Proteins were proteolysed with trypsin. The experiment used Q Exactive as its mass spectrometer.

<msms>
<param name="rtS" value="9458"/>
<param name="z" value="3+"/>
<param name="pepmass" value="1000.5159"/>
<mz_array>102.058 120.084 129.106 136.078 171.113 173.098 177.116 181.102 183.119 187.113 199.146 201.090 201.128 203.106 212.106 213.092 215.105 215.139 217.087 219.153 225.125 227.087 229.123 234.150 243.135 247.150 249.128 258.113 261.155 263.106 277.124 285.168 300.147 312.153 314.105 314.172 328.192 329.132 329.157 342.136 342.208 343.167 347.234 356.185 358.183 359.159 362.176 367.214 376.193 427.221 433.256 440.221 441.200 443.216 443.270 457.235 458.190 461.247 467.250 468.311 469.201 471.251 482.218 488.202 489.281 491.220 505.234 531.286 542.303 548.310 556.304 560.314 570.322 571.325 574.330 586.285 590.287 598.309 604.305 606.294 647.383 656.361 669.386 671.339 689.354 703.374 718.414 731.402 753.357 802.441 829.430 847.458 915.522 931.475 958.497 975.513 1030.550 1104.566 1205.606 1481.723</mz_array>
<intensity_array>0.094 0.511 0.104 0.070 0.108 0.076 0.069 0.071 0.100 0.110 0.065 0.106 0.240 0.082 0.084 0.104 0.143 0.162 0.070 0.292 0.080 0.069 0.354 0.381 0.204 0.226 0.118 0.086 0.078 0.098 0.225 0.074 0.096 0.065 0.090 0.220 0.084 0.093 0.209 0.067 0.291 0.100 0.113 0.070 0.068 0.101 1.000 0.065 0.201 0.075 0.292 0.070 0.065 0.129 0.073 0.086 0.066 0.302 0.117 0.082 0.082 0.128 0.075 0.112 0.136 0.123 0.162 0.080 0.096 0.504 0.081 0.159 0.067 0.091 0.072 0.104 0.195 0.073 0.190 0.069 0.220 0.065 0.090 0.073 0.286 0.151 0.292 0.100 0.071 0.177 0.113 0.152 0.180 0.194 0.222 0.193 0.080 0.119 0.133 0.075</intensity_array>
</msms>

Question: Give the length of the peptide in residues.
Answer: It has 26 residues.

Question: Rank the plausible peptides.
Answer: VFDVVELLDLFEVFETEQEAVNSLSK
Estimated probability: 99%

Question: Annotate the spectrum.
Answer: [(102.058, "imm(E)"), (120.084, "imm(F)"), (129.106, "y1-H2O"), (219.153, "a2"), (234.150, "y2"), (247.150, "b2"), (314.172, "int DVV"), (328.192, "int VVE"), (342.208, "int VEL"), (347.234, "y3"), (359.159, "int TEQ"), (362.176, "b3"), (376.193, "int DLF"), (433.256, "a4"), (443.216, "int DVVE"), (458.190, "int EQEA"), (461.247, "b4"), (471.251, "int ELLD"), (488.202, "int ETEQ"), (489.281, "int LDLF"), (505.234, "int DLFE"), (531.286, "y5-NH3"), (542.303, "b5-H2O"), (548.310, "y5"), (560.314, "b5"), (647.383, "y6"), (671.339, "b6-H2O"), (689.354, "b6"), (718.414, "y7"), (802.441, "b7"), (829.430, "y8-H2O"), (847.458, "y8"), (915.522, "b8"), (958.497, "y9-NH3"), (975.513, "y9"), (1030.550, "b9"), (1104.566, "y10"), (1205.606, "y11"), (1481.723, "y13")]